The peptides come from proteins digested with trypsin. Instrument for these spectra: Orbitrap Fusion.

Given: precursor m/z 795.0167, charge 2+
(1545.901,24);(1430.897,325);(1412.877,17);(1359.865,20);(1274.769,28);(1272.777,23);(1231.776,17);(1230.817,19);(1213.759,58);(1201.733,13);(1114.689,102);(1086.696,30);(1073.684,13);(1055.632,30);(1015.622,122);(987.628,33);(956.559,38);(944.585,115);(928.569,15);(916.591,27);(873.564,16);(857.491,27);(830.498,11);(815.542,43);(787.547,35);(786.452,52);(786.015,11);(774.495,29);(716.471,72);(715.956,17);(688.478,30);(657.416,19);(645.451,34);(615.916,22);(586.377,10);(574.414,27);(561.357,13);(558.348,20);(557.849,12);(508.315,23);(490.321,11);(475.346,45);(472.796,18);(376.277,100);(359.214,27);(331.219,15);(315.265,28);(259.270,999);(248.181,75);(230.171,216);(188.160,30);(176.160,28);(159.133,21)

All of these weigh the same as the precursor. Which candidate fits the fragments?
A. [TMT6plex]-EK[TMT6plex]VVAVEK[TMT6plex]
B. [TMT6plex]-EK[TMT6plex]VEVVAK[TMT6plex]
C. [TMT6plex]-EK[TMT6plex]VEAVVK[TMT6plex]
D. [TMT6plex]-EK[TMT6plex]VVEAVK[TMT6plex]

Answer: C
Match counts for b and y ions: 9 for A, 12 for B, 18 for C and 12 for D.

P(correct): 0.99
Ions assigned: 230.171 (intact tag); 331.219 (a1); 359.214 (b1); 376.277 (y1); 472.796 (b4 2+); 475.346 (y2); 508.315 (b5 2+); 557.849 (b6 2+); 574.414 (y3); 586.377 (int. K[TMT6plex]VE); 615.916 (y7 2+); 645.451 (y4); 657.416 (int. K[TMT6plex]VEA); 688.478 (a2); 716.471 (b2); 774.495 (y5); 786.015 (p-H2O 2+); 787.547 (a3); 815.542 (b3); 873.564 (y6); 916.591 (a4); 944.585 (b4); 987.628 (a5); 1015.622 (b5); 1086.696 (a6); 1114.689 (b6); 1213.759 (b7); 1230.817 (y7)